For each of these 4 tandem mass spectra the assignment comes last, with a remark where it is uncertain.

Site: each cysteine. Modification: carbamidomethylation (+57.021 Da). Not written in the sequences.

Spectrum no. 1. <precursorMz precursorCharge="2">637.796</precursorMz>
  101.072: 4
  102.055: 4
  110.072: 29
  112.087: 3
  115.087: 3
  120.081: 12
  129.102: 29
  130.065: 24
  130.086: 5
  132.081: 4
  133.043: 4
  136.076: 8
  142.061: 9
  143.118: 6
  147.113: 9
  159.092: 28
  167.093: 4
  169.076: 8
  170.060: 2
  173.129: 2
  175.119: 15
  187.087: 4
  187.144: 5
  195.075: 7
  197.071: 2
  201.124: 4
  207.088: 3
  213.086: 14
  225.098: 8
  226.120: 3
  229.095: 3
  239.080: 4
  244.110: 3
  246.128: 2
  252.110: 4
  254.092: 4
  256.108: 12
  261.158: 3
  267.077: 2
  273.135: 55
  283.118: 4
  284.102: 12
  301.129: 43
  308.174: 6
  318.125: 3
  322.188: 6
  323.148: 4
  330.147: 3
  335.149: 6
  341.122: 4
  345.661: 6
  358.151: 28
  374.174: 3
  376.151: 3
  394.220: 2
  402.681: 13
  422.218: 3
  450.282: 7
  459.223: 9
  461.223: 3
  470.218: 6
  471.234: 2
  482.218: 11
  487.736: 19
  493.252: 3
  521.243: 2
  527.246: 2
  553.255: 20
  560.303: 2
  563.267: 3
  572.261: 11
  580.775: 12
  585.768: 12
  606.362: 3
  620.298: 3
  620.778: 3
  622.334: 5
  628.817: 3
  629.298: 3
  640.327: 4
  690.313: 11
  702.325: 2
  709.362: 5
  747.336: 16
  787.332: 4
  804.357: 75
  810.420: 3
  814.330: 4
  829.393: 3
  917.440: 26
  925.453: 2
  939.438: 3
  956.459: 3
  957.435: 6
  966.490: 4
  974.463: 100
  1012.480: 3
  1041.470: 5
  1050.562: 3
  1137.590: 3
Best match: NWGLGGHAFCR (99%)
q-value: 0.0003 | Species: Homo sapiens
Explained peaks:
ion	m/z
immonium H	110.072
immonium R-17	112.087
immonium F	120.081
immonium C(cam)	133.043
immonium W	159.092
y1	175.119
internal WG	244.110
internal GGH	252.110
a2	273.135
b2-18	283.118
b2-17	284.102
b2	301.129
y2-17	318.125
internal GGHA	323.148
y2	335.149
b3-17	341.122
y5(2+)	345.661
b3	358.151
y6(2+)	374.174
y7(2+)	402.681
y8(2+)	459.223
b4	471.234
y3	482.218
y9(2+)	487.736
y4	553.255
y10-17(2+)	572.261
y10(2+)	580.775
y5	690.313
y6	747.336
y7-17	787.332
y7	804.357
y8	917.440
y9-17	957.435
y9	974.463

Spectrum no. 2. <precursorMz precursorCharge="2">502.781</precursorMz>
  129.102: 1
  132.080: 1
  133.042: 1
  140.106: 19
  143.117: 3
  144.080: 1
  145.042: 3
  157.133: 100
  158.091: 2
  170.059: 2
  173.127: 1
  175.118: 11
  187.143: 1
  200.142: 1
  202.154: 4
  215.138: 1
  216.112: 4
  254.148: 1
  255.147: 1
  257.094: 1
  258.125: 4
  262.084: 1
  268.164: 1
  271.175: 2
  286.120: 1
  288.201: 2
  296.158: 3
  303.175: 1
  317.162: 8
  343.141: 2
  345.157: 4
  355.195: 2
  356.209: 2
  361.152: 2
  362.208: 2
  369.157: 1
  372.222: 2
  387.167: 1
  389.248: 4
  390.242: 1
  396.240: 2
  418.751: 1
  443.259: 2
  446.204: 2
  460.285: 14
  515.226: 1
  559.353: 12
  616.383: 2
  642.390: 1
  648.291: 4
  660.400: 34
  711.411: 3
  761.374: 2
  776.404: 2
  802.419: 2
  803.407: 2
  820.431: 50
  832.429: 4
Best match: MNVTSIALR (90%)
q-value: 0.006 | Species: Homo sapiens
Explained peaks:
ion	m/z
y1-17	158.091
y1	175.118
y2-17	271.175
y2	288.201
a3	317.162
b3	345.157
b4	446.204
b5-18	515.226
y5	559.353
y6-18	642.390
y6	660.400

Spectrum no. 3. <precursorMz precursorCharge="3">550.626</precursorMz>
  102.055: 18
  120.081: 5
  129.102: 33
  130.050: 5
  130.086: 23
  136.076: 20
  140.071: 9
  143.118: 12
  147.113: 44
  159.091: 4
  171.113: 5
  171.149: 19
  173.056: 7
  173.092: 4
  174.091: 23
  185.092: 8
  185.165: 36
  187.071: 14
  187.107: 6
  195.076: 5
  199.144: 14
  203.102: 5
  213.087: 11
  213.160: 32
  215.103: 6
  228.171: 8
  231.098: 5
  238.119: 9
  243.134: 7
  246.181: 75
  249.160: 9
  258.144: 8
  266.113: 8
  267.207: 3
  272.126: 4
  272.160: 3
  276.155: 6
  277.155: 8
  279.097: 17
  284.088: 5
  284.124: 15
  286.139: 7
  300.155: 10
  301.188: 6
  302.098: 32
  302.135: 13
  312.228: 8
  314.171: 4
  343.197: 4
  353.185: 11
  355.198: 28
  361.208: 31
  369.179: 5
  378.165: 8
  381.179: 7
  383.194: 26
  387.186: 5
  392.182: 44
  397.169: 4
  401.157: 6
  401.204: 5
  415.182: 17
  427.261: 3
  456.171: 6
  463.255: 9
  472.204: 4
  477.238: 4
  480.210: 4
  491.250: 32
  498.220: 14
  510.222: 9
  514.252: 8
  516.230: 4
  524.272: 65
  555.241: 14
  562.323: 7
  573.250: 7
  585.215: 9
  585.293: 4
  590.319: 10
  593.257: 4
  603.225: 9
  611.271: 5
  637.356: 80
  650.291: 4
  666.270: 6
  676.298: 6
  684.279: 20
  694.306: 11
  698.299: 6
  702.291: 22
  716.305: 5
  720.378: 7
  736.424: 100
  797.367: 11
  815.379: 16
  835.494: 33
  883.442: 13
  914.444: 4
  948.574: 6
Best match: ETAVDGELVVLYDVK (99%)
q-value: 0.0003 | Species: Homo sapiens
Explained peaks:
ion	m/z
a1	102.055
y1-18	129.102
y1-17	130.086
immonium Y	136.076
internal AV-28	143.118
y1	147.113
internal AV	171.113
internal VV-28	171.149
internal DG	173.056
internal TA	173.092
internal LV-28	185.165
internal GE	187.071
internal VD-28	187.107
internal VV	199.144
a2	203.102
b2-18	213.087
internal LV	213.160
internal VD	215.103
y2-18	228.171
b2	231.098
internal EL	243.134
y2	246.181
internal LY-28	249.160
internal VDG	272.126
internal TAV	272.160
internal LY	277.155
internal YD	279.097
internal DGE-18	284.088
b3-18	284.124
internal AVD	286.139
internal GEL	300.155
internal DGE	302.098
b3	302.135
internal LVV	312.228
y3-18	343.197
y3	361.208
internal YDV	378.165
b4-18	383.194
internal TAVD	387.186
internal LYD	392.182
b4	401.204
internal DGEL	415.182
internal VLYD	491.250
b5-18	498.220
b5	516.230
y4	524.272
b6-18	555.241
b6	573.250
y5	637.356
b7-18	684.279
b7	702.291
y6	736.424
b8-18	797.367
b8	815.379
y7	835.494
b9	914.444
y8	948.574

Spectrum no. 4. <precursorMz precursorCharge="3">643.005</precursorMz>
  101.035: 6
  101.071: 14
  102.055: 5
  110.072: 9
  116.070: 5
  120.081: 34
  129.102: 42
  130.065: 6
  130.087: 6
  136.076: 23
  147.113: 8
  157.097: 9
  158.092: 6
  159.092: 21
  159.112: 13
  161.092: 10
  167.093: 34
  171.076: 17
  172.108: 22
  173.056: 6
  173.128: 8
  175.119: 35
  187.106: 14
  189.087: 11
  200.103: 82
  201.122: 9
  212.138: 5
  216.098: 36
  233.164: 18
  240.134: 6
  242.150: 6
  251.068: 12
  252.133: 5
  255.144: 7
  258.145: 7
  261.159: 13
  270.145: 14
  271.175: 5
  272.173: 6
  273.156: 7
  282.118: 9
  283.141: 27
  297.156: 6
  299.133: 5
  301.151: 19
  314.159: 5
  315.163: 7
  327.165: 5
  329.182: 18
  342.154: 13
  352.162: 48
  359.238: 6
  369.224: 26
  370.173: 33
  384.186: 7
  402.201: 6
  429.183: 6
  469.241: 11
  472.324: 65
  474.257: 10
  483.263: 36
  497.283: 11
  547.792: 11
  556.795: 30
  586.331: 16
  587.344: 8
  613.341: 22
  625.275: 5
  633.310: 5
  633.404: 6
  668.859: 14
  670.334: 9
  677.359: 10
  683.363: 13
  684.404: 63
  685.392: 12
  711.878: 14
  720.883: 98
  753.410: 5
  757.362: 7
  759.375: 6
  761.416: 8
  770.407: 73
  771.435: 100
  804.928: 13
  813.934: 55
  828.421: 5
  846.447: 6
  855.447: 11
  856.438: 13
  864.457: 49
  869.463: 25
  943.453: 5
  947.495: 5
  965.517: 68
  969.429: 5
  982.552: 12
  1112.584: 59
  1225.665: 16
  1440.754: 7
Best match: not identified

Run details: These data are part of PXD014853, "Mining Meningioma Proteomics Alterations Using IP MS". Sample origin: Homo sapiens. Interaction partners of Annexin A2 (ANXA2) were sought in meningioma brain tumor tissue by immunoprecipitation with an ANXA2-specific antibody followed by LC-MS/MS. This belongs to a larger proteomics study of meningioma grades versus non-tumor controls. The sample: material: brain tumor tissue lysate; treatment: immunoprecipitation with anti-ANXA2 antibody; extract: ANXA2 immunoprecipitate, SDS-PAGE separated. Peptides were produced with trypsin as the protease. Spectra were acquired by HCD fragmentation; the instrument was Q Exactive.